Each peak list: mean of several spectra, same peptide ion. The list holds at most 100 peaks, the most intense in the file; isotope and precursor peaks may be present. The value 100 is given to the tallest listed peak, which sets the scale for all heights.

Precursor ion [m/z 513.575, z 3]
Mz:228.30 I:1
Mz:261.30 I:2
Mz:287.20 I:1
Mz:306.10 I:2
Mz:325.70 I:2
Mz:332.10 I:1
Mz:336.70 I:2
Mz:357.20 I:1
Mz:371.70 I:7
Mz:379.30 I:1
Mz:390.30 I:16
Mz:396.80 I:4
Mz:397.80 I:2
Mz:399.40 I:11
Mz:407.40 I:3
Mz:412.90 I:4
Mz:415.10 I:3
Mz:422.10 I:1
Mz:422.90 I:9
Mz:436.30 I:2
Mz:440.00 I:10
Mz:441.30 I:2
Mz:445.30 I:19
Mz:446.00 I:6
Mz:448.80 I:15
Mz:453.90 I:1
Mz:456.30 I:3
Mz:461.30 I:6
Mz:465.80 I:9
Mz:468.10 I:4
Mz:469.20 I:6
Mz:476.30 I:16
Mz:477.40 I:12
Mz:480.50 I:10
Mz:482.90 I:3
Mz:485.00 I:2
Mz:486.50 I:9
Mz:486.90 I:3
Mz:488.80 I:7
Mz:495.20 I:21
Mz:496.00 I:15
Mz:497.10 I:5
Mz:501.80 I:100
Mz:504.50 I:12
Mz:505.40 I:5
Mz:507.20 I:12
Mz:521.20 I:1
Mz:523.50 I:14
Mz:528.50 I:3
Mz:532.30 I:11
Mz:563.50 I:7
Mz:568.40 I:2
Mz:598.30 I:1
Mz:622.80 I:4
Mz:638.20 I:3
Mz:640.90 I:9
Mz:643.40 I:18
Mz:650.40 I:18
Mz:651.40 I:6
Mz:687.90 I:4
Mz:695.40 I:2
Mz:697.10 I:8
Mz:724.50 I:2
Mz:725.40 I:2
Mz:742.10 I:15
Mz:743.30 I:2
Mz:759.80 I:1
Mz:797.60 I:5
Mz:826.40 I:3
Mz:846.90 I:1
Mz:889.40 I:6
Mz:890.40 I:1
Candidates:
1. REEIDVM(ox)SSGSANK [confident, 99%]
Modifications: oxidation on M7; Formula: C60H103N19O26S; Calculated monoisotopic mass: 1537.7042 Da; Explained intensity: 35%; Protein: Eukaryotic translation initiation factor 2A (SPBC4B4.04, O74965); Protein positions: 466-479; Order taken from the database: R1-I4, G10-A12
Ion assignments: y2 at 261.30 | y5 at 476.30 | y7 at 650.40 | y7++ at 325.70 | y8 at 797.60 | y8++ at 399.40 | y9++ at 448.80 | b4 at 528.50 | b5 at 643.40 | b7 at 889.40 | b7++ at 445.30 | b8++ at 488.80 | b9++ at 532.30 | b13++ at 697.10 | y8-H2O++ at 390.30 | y9-H2O++ at 440.00 | b6-H2O at 724.50 | b9-H2O++ at 523.50 | y7 M+1 at 651.40 | b7 M+1 at 890.40

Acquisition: Derived from Schizosaccharomyces pombe. Fragmentation used: CID. Fragment masses are of low resolution, good to about 0.5 m/z.